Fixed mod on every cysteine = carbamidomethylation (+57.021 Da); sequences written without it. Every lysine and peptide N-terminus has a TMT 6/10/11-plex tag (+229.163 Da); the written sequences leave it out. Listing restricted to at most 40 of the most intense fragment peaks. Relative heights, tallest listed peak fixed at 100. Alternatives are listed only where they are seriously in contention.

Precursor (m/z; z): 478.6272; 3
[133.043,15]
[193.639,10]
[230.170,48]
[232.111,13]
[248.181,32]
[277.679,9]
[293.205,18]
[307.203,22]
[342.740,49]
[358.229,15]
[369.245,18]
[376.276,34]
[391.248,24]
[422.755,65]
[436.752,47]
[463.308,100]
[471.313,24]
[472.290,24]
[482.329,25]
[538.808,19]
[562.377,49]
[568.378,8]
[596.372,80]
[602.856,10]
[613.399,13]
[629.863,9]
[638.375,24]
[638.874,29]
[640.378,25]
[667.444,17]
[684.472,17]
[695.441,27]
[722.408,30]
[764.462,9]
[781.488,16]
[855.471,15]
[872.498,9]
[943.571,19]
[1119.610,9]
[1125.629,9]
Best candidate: RLNVCVSK
Est. probability: 99%
Other candidates: -
Mods: only the fixed ones; Chemical formula: C56[13C]8H114N16[15N]2O16S; Monoisotopic mass: 1432.8590 Da; Bonds covered: 6 of 7; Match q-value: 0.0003; Observed mass: 1432.860 Da; Stretches of unproven order: L2-N3
Peak identities: 376.276 (y1+) | 463.308 (y2+) | 562.377 (y3+) | 722.408 (y4+) | 193.639 (b1++) | 613.399 (b3+) | 307.203 (b3++) | 872.498 (b5+) | 436.752 (b5++) | 482.329 (b2-NH3+) | 596.372 (b3-NH3+) | 695.441 (b4-NH3+) | 855.471 (b5-NH3+) | 133.043 (immonium C(cam)) | 230.170 (intact tag)

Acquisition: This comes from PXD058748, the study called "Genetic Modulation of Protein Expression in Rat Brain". The material is from Rattus norvegicus. The sample: material: whole brain. Digested with trypsin. Fragmentation by HCD; spectra measured on Orbitrap Fusion.